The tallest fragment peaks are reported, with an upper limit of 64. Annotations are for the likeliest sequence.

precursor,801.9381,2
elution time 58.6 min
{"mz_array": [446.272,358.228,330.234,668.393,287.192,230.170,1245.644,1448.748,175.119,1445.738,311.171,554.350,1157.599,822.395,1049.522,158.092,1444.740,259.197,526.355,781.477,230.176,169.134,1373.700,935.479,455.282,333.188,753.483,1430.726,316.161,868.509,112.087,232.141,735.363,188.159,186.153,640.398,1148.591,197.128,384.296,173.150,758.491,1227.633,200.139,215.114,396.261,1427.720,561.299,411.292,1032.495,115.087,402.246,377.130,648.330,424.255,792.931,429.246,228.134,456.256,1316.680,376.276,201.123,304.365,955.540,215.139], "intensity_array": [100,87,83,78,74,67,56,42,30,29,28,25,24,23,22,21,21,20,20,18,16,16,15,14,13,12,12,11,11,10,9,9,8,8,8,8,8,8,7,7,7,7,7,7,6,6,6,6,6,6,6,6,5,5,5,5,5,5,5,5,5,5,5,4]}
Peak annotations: {"y1": 175.12, "y2": 232.14, "y3": 333.19, "y4": 446.27, "y5": 561.30, "y6": 648.33, "y7": 735.36, "y8": 822.40, "y9": 935.48, "y10": 1049.52, "y11": 1148.59, "y12": 1245.64, "y13": 1316.68, "b1": 287.19, "b2": 358.23, "b3": 455.28, "b4": 554.35, "b5": 668.39, "b6": 781.48, "b7": 868.51, "b8": 955.54, "b10": 1157.60, "y1-17": 158.09, "y2-17": 215.11, "y3-17": 316.16, "y4-17": 429.25, "y10-17": 1032.50, "y12-18": 1227.63, "a1": 259.20, "a2": 330.23, "a4": 526.36, "a5": 640.40, "a6": 753.48, "prec-18^2+": 792.93, "internal-PV-28": 169.13, "internal-PV": 197.13, "internal-NI-28": 200.14, "internal-IS": 201.12, "internal-LT": 215.14, "internal-NI": 228.13, "internal-PVN": 311.17, "internal-SSSD": 377.13, "internal-PVNI": 424.26, "immonium R-17": 112.09, "tag ion": 230.17}
Hits:
  [+229.1629]-GAPVNISSSDLTGR (very high)
Modified residues: a TMT 6/10/11-plex tag on the N-terminus; Formula: C64[13C]4H116N19[15N]O24; Calculated monoisotopic mass: 1601.8576 Da; Precursor error: +2.5 ppm; Share of listed intensity explained: 82%; Bonds covered: 13 of 13; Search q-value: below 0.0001; Protein's organism: Homo sapiens; Observed mass: 1601.862 Da; Order not shown by the fragments: none

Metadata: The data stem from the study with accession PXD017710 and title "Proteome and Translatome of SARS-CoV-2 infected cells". The sample is from Homo sapiens. Sample details: run type: fraction series; material: cells; fraction: 4. Digestion: trypsin. Fragmentation was carried out by HCD, with Q Exactive HF as the instrument.